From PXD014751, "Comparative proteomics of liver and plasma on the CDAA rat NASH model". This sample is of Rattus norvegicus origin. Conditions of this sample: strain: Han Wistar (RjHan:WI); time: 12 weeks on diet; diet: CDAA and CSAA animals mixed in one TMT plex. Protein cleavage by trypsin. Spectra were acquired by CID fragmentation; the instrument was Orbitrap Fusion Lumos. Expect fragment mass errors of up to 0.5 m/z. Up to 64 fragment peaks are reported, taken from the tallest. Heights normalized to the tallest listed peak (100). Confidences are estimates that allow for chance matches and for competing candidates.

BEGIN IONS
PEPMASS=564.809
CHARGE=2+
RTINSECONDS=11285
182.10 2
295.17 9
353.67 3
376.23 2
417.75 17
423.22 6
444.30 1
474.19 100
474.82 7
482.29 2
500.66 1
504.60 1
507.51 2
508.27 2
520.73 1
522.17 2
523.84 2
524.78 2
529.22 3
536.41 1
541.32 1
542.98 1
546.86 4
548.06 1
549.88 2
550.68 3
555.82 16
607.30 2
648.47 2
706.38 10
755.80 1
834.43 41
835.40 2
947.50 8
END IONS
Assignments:
182.10	y1
295.17	y2
423.22	y3
555.82	precursor-H2O^2+
607.30	b3
706.38	b4
834.43	b5
835.40	b5 M+1
947.50	b6
Hits:
#1 (tmt)-DVYVQLY (confidence 99%)
Elemental formula: C51[13C]4H82N9[15N]O15 | Theoretical neutral mass: 1127.6066 Da | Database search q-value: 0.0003 | Protein: Lamina-associated polypeptide 2, isoform beta (Tmpo, Q62733) | Residues: 35-41 | Measured neutral mass: 1127.603 Da | Specificity: one end was not made by the enzyme